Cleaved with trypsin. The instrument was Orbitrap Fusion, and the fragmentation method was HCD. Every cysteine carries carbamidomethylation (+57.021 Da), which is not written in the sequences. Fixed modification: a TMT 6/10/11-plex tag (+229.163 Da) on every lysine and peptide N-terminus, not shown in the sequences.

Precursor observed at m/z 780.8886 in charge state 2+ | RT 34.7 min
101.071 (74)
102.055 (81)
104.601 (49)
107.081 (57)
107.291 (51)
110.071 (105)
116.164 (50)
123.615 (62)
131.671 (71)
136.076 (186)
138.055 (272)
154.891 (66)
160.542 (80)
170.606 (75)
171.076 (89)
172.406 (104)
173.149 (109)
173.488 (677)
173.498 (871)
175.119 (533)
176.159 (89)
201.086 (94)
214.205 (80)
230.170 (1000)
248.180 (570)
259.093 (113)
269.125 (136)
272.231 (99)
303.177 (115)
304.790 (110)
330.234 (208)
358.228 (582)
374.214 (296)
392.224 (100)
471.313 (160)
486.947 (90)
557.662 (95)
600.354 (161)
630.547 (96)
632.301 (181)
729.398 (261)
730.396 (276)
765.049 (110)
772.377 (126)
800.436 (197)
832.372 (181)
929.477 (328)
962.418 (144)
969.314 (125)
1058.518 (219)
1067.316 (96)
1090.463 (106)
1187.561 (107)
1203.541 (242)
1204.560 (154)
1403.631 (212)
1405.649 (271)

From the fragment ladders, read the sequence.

For the precursor at m/z 780.8886 in charge state 2+, the neutral mass is 1559.763 Da.

y series, C-terminal residue first, counted from water plus a proton (19.018):
y1 175.119: +156.101 = R
y2 303.177: +128.058 = Q
y3 374.214: +71.037 = A
y5 632.301: +258.087 = maybe E + E
y7 832.372: +200.071 = a gap, perhaps A + E
y9 1090.463: +258.091 = maybe E + E
y10 1203.541: +113.078 = L/I
The gap from the last y ion to the whole peptide (MH+) is 357.23, which corresponds to Q with the terminal +229.16

Beginning at a proton (1.007), read the b ions from the N-terminus:
b1 358.228: +357.221 = Q with the terminal +229.16
b2 471.313: +113.085 = L/I
b3 600.354: +129.041 = E
b4 729.398: +129.044 = E
b5 800.436: +71.038 = A
b6 929.477: +129.041 = E
b7 1058.518: +129.041 = E
b8 1187.561: +129.043 = E
Taking water and the last b ion from MH+ leaves 355.20 = a gap of unknown composition

Match = QLEEAEEEAQR, mass (calc.) = 1559.763 Da. Note that the steps do not separate L from I.

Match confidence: 99%
Interpreted peaks: 101.071 = immonium Q, 102.055 = immonium E, 175.119 = y1, 230.170 = whole tag, 303.177 = y2, 330.234 = a1, 358.228 = b1, 374.214 = y3, 471.313 = b2, 600.354 = b3, 632.301 = y5, 729.398 = b4, 772.377 = parent-NH3++, 800.436 = b5, 832.372 = y7, 929.477 = b6, 1058.518 = b7, 1090.463 = y9, 1187.561 = b8, 1203.541 = y10